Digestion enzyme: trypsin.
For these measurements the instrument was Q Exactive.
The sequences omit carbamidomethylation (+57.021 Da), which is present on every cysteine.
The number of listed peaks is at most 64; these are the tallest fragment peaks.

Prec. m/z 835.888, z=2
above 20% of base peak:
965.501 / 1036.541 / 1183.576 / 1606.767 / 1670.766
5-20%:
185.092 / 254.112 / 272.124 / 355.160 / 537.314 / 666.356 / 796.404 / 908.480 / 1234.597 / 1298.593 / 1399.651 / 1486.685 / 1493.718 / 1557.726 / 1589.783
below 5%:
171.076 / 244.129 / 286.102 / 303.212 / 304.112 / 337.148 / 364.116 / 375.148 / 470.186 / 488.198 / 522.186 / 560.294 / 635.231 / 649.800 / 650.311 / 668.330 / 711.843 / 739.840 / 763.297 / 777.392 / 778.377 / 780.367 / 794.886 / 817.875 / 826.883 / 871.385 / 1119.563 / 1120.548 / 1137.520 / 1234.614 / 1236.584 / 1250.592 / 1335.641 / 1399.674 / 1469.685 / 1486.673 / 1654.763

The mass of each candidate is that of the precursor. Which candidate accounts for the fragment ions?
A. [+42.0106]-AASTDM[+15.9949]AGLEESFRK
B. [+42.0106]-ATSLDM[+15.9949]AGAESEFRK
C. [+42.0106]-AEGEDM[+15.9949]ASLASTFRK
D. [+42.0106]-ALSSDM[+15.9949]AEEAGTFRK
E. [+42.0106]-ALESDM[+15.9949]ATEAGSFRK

Final answer: A, [+42.0106]-AASTDM[+15.9949]AGLEESFRK.

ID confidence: secure, 99%
Fragment annotation: 185.092 b2, 244.129 a3, 254.112 b3-H2O, 272.124 b3, 286.102 internal STD-H2O, 303.212 y2, 304.112 internal STD, 355.160 b4-H2O, 364.116 internal TDM[+15.9949], 375.148 internal ASTD, 470.186 b5-H2O, 488.198 b5, 537.314 y4, 635.231 b6, 649.800 y11++, 666.356 y5, 763.297 b8, 777.392 y6-H2O, 778.377 y6-NH3, 826.883 p-H2O++, 908.480 y7, 965.501 y8, 1036.541 y9, 1183.576 y10, 1234.597 y11-CH4SO, 1298.593 y11, 1399.651 y12, 1486.685 y13, 1493.718 y14-CH4SO, 1557.726 y14, 1670.766 p